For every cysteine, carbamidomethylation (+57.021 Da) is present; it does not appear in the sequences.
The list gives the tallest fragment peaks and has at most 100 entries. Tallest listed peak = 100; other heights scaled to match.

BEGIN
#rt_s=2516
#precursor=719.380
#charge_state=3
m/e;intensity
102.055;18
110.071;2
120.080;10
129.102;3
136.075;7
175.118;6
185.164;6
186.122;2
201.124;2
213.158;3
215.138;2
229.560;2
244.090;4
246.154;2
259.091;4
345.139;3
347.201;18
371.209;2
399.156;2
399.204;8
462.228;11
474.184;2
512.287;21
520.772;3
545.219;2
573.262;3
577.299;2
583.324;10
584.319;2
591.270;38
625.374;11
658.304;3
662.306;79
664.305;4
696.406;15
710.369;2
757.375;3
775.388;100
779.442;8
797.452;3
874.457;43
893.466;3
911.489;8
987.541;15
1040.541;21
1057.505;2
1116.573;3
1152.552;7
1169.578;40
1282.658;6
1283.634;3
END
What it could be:
* IPAMVIATNEELVIAEDTAR (secure)
Modified residues: none
Monoisotopic mass: 2155.1195 Da
Share of listed intensity explained: 89%
Cleavages seen: 15 of 19
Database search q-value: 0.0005
Protein: Acetate kinase 1 (ackA1, Q9KT07)
Location: 375-394
Taxon: Vibrio cholerae
Measured neutral mass: 2155.118 Da
Order not shown by the fragments: I1-V5
Fragment assignments: 175.12 [y1]; 246.15 [y2]; 347.20 [y3]; 462.23 [y4]; 591.27 [y5]; 662.31 [y6]; 775.39 [y7]; 874.46 [y8]; 987.54 [y9]; 1116.57 [y10]; 512.29 [b5]; 625.37 [b6]; 696.41 [b7]; 797.45 [b8]; 911.49 [b9]; 1040.54 [b10]; 1169.58 [b11]; 1282.66 [b12]; 573.26 [y5-H2O]; 757.38 [y7-H2O]; 779.44 [b8-H2O]; 1152.55 [b11-NH3]; 185.16 [internal VI-CO]; 213.16 [internal VI]; 244.09 [internal NE]; 259.09 [internal EE]; 345.14 [internal TNE]; 399.20 [internal PAMV]; 583.32 [internal PAMVIA]; 102.06 [imm. E]

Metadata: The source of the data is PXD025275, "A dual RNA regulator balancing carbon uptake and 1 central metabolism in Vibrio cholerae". The sample comes from Vibrio cholerae O1 biovar El Tor str. N16961. Recorded for this sample: material: cell lysate immunoprecipitate; genotype: wild type with SPA-tagged vcdP over-expression plasmid; treatment: anti-FLAG pull-down; medium: LB; time: mid-log phase. The peptides result from digestion with trypsin. Instrument: Q Exactive Plus, HCD.